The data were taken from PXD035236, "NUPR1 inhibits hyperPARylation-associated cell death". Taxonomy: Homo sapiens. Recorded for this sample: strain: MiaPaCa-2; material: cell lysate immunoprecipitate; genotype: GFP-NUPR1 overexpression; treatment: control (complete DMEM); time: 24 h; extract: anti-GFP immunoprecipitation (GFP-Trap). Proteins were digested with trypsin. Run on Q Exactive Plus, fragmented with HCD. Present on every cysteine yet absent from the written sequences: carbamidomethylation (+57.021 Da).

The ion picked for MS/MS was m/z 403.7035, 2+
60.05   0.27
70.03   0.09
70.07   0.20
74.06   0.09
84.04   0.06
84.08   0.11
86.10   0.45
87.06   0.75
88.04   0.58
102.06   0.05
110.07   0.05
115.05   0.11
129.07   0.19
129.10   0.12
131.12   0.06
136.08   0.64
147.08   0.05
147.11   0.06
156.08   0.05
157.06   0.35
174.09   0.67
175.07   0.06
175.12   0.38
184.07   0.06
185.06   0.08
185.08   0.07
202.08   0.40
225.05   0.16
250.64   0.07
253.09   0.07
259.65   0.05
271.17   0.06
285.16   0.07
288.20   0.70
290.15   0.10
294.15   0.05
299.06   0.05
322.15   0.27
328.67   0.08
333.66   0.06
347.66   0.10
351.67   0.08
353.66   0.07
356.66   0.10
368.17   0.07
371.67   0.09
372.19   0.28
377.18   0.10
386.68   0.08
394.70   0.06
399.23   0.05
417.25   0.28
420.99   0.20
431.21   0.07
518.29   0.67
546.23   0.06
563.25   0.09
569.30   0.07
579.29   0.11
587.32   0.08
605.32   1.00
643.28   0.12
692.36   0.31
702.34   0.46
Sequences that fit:
1. NSSTEIR, 99%
Calculated mass: 805.3930 Da
Species: Homo sapiens
Observed mass: 805.392 Da
Stretches of unproven order: none
Fragment annotation: imm S 60.05; imm T 74.06; imm E-H2O 84.04; imm L/I 86.10; a1 87.06; imm E 102.06; internal SS-CO 147.08; internal SS-H2O 157.06; a2 174.09; internal SS 175.07; y1 175.12; b2-H2O 184.07; b2-NH3 185.06; b2 202.08; y4-H2O^2 250.64; y4^2 259.65; y2-NH3 271.17; y2 288.20; prec-H2O^2 394.70; y3-H2O 399.23; y3 417.25; y4 518.29; y5-H2O 587.32; y5 605.32; y6 692.36